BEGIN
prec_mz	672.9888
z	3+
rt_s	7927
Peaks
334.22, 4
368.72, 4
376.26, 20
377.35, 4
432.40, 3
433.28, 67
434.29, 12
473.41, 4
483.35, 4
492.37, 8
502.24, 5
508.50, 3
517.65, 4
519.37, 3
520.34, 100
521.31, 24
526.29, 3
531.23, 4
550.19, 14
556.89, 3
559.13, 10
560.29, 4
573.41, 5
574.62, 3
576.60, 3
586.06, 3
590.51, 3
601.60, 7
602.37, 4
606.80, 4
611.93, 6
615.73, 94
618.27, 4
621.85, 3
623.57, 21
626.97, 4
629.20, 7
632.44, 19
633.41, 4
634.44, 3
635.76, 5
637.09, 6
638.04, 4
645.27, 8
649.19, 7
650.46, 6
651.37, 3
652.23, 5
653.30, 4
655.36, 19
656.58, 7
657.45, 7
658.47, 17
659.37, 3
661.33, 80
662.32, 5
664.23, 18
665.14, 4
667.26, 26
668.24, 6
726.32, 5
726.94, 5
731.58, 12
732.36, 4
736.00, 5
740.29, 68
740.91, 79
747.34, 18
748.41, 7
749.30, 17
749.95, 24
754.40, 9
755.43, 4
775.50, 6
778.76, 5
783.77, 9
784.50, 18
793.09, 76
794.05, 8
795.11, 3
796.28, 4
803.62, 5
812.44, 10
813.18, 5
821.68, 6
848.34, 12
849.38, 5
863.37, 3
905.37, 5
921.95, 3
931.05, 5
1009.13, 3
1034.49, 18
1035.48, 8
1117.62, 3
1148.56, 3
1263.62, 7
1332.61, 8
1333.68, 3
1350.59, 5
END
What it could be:
#1 (tmt)-WDSETGENDSFSGK(tmt) (confidence 99%)
Modifications: a TMT 6/10/11-plex tag on the N-terminus and a TMT 6/10/11-plex tag on K14; Molecular formula: C81[13C]8H131N19[15N]2O32; Monoisotopic mass: 2015.9478 Da; Precursor mass error: -1.6 ppm; Backbone bonds with an ion: 12 of 13; Observed mass: 2015.945 Da
Fragment annotation: 520.34: y3, 793.09: b12++, 740.29: b11-H2O++, 433.28: y2, 521.31: y3 13C, 376.26: y1, 632.44: b9++, 747.34: b4, 1034.49: b7, 749.30: b11++, 848.34: b5, 434.29: y2 13C, 812.44: b13-H2O++, 754.40: y5, 783.77: b12-H2O++, 1035.48: b7 13C, 492.37: y7++, 1263.62: b9, 748.41: b4 13C, 1350.59: b10, 849.38: b5 13C, 635.76: y10++, 905.37: b6, 377.35: y1 13C, 618.27: b3, 755.43: y5 13C, 531.23: b2, 1148.56: b8, 556.89: y8++

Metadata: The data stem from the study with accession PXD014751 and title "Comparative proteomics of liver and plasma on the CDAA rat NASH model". Sample source (organism): Rattus norvegicus. Conditions of this sample: strain: Han Wistar (RjHan:WI); time: 12 weeks on diet; diet: CDAA and CSAA animals mixed in one TMT plex. Enzyme used for proteolysis: trypsin. Precursors were fragmented using CID; instrument: Orbitrap Fusion Lumos. The fragment scans are low resolution (about ±0.5 m/z).